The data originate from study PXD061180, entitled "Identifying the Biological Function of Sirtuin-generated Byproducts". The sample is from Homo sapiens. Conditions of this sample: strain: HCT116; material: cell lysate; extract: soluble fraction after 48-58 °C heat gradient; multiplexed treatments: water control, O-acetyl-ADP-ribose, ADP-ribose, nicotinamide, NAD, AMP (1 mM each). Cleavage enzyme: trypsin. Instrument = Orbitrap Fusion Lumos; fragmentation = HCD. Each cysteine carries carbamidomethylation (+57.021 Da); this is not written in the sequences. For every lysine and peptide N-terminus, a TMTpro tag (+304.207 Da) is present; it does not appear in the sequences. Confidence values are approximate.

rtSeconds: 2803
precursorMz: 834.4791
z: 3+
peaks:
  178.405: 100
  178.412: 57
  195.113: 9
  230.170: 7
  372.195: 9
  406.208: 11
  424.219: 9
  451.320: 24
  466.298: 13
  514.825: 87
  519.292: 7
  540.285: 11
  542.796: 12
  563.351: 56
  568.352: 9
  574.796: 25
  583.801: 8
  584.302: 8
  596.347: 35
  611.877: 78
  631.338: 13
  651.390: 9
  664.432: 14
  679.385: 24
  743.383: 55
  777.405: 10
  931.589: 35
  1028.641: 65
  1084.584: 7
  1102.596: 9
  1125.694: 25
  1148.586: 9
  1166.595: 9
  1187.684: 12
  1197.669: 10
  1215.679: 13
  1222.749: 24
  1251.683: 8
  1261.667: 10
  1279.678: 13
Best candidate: GPHM[+15.9949]PPAASIPPPPGLGGVK (confident)
Formula: C102[13C]14H187N25[15N]4O29S
Monoisotopic mass: 2500.4121 Da
Backbone bonds with an ion: 10 of 19
Protein: RING finger protein 214 (RNF214, Q8ND24)
Residues: 522-541
Species: Homo sapiens
Neutral mass: 2500.415 Da
Order taken from the database: G1-H3, P5-A8, P14-L16, G17-V19
Fragment ions: 451.320 y1; 664.432 y4; 931.589 y7; 466.298 y7^2+; 1028.641 y8; 514.825 y8^2+; 1125.694 y9; 563.351 y9^2+; 1222.749 y10; 611.877 y10^2+; 596.347 b3; 743.383 b4; 372.195 b4^2+; 540.285 b8^2+; 1166.595 b9; 583.801 b9^2+; 1279.678 b10; 679.385 b4-64; 1102.596 b9-64; 1148.586 b9-18; 574.796 b9-18^2+; 1215.679 b10-64; 1261.667 b10-18; 631.338 b10-18^2+; 568.352 a3; 1251.683 a10; 195.113 PP internal; 424.219 PPAAS internal; 519.292 PPPGLG internal; 584.302 b9^2+ isotope